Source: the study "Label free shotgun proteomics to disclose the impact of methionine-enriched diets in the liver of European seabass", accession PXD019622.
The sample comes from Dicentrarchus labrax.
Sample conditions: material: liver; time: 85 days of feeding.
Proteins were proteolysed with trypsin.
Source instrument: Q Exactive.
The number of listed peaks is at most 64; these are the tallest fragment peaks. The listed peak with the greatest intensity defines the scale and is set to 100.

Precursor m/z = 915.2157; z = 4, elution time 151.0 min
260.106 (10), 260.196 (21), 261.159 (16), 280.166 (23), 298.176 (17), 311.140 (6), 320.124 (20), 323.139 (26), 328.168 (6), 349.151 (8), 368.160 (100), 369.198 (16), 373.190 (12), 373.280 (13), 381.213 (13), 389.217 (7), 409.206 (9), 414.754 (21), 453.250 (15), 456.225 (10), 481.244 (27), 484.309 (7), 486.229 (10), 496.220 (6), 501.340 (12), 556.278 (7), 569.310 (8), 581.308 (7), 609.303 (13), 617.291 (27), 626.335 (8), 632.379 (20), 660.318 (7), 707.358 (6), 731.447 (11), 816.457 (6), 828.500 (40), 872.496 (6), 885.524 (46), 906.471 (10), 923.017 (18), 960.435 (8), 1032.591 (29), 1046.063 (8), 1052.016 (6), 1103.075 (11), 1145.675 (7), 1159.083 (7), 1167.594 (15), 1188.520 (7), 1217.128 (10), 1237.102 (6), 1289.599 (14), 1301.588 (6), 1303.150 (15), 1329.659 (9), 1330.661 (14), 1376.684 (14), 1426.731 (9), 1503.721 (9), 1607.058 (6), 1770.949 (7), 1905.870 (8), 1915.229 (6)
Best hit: GYFIQPTVFGDVEDNMTIAREEIFGPVMQILK
Confidence: confident
Modifications: none; Molecular formula: C167H257N39O49S2; Calculated mass: 3656.8259 Da; Matched intensity: 74%; Protein: aldehyde dehydrogenase (NAD(+)) (LOC127367446, A0A8C4I7D7); Organism: Dicentrarchus labrax; Measured neutral mass: 3656.834 Da; Stretches of unproven order: G1-F3, P6-V8, G10-D11, D14-M16, I18-E22, L31-K32
Ion assignments: 368.16: b3+; 885.52: y8+; 828.50: y7+; 1032.59: y9+; 481.24: b4+; 617.29: PTVFGD internal; 280.17: PTV-H2O internal; 260.20: y2+; 414.75: y7++; 632.38: y5+; 320.12: FGD internal; 923.02: y16++; 298.18: PTV internal; 261.16: FI internal; 1167.59: y20++; 1303.15: y23++; 453.25: a4+; 1376.68: y24++; 373.28: y3+; 609.30: b5+; 501.34: y4+; 373.19: MQI internal; 1103.08: y19++; 731.45: y6+; 1217.13: y21++; 906.47: b8+; 456.23: PVMQ internal; 260.11: MQ internal; 486.23: AREE internal; 569.31: PVMQI internal; 389.22: FIQ internal; 1159.08: y20-NH3++; 484.31: y4-NH3+; 1145.68: y10+; 581.31: a5+; 872.50: y15++; 311.14: YF internal; 328.17: PVM internal